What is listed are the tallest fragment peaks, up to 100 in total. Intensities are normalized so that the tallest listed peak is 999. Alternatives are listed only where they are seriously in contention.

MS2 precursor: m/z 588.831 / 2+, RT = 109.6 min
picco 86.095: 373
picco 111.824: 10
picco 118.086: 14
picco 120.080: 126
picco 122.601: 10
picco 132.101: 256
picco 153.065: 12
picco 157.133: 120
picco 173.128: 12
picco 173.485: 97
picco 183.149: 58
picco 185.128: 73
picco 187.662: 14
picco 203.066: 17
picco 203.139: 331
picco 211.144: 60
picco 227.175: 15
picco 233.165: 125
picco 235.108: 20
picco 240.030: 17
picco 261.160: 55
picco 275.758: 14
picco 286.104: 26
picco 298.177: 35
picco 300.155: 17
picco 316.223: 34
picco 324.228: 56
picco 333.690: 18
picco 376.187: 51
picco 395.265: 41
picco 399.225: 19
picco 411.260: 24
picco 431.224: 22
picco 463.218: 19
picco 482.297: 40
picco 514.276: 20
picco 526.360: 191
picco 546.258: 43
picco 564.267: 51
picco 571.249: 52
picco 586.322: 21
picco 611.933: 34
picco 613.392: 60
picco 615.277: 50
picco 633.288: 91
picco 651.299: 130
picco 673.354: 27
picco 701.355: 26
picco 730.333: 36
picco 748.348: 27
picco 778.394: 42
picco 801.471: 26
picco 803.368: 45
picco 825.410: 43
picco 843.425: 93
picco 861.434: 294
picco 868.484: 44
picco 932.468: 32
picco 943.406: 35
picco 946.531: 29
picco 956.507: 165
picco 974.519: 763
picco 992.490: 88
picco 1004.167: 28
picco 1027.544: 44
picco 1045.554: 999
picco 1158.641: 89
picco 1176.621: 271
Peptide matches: {"FLDSTSPLLAI": 0.99}
Chemical formula: C55H89N11O17
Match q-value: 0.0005
Taxon: Homo sapiens
Fragment assignments:
1045.554	b10
974.519	b9
86.095	Imm-L/I
203.139	y2
861.434	b8
132.101	y1
526.360	y5
956.507	b9-H2O
651.299	b6
120.080	Imm-F
233.165	a2
843.425	b8-H2O
633.288	b6-H2O
185.128	y2-H2O
613.392	y6
211.144	int. PL
183.149	int. PL-CO
324.228	int. PLL
261.160	b2
564.267	b5
376.187	b3
1027.544	b10-H2O
546.258	b5-H2O
395.265	int. PLLA
730.333	b7-H2O
298.177	int. SPL
316.223	y3
748.348	b7
801.471	y8
411.260	int. SPLL
399.225	int. TSPL
463.218	b4
203.066	int. DS
227.175	int. LL

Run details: The biological source of the sample is Homo sapiens. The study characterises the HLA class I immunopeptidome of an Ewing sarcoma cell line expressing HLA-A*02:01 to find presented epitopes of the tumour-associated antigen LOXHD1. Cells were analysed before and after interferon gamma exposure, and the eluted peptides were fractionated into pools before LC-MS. The sample: run type: fraction series; strain: SK-N-MC expressing HLA-A*02:01; material: cells; health: Ewing sarcoma; treatment: untreated; extract: HLA class I peptides (bb7.2 immunoprecipitation); fraction: 9. The peptides went into the measurement without being digested by a protease. Instrument | Orbitrap Fusion.